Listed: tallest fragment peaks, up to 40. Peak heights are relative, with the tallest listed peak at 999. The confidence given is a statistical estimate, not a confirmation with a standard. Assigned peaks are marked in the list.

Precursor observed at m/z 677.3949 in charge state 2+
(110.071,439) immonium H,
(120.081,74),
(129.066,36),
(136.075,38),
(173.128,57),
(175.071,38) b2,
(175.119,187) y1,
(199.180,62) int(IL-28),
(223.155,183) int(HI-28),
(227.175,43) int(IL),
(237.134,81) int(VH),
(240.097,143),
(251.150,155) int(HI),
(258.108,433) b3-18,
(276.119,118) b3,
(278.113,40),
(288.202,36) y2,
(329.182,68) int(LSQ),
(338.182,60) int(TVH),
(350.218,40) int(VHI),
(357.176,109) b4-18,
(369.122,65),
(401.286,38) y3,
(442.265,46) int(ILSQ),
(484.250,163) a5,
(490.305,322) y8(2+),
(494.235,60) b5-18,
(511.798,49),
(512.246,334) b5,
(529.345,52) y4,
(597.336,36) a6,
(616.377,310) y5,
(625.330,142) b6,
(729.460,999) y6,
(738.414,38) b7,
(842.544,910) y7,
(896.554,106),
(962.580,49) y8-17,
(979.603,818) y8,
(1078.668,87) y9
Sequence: SSTVHILSQLLR
Confidence: 99%
Modifications: none | Chemical formula: C59H104N18O18 | Monoisotopic mass: 1352.7776 Da | From protein: Transcription termination factor 2 (TTF2, Q9UNY4) | Neutral mass: 1352.775 Da | Order not fixed by the main ion series: none

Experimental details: Material from Homo sapiens was analysed. The sample: strain: HEK293; material: cells; extract: total proteome; method: SILAC labelling; fraction: 13. The proteins underwent trypsin digestion. The method of fragmentation was HCD.